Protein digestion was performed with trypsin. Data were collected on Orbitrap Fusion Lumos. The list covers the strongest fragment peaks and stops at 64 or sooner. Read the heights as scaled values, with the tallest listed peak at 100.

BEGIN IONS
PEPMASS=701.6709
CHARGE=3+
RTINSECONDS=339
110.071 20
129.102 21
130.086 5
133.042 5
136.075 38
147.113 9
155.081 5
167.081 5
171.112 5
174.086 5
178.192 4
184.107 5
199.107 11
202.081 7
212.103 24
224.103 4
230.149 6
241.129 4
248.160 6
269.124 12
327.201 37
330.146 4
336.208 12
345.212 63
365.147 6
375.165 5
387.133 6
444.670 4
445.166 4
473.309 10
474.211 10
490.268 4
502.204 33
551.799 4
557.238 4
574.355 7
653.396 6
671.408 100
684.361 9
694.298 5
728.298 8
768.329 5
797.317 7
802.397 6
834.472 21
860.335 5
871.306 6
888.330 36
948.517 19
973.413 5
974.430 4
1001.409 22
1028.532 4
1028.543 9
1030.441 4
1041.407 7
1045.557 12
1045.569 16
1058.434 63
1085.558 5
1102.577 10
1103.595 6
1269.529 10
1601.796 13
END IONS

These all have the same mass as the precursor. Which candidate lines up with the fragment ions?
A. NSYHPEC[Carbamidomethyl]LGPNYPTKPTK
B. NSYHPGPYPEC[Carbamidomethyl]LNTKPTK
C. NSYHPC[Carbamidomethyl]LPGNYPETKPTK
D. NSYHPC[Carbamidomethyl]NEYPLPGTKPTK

A = NSYHPEC[Carbamidomethyl]LGPNYPTKPTK. Matched b and y ions by option: 21 for A, 9 for B, 9 for C and 9 for D.

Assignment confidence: very high
Labelled peaks: 110.071 H immonium | 129.102 y1-H2O | 130.086 y1-NH3 | 133.042 C(cam) immonium | 136.075 Y immonium | 147.113 y1 | 155.081 GP internal | 171.112 LG internal | 174.086 a2 | 184.107 PN-CO internal | 199.107 PT internal | 202.081 b2 | 212.103 PN internal | 230.149 y2-H2O | 248.160 y2 | 269.124 GPN internal | 327.201 y3-H2O | 336.208 y6++ | 345.212 y3 | 365.147 b3 | 375.165 PNY internal | 387.133 PEC[Carbamidomethyl] internal | 444.670 b7++ | 473.309 y4 | 474.211 a4 | 490.268 YPTK internal | 502.204 b4 | 551.799 y10++ | 557.238 PEC[Carbamidomethyl]LG internal | 574.355 y5 | 653.396 y6-H2O | 671.408 y6 | 728.298 b6 | 834.472 y7 | 860.335 a7 | 871.306 b7-NH3 | 888.330 b7 | 948.517 y8 | 973.413 a8 | 1001.409 b8 | 1028.543 y9-NH3 | 1030.441 a9 | 1041.407 b9-NH3 | 1045.569 y9 | 1058.434 b9 | 1085.558 y10-NH3 | 1269.529 b11 | 1601.796 y14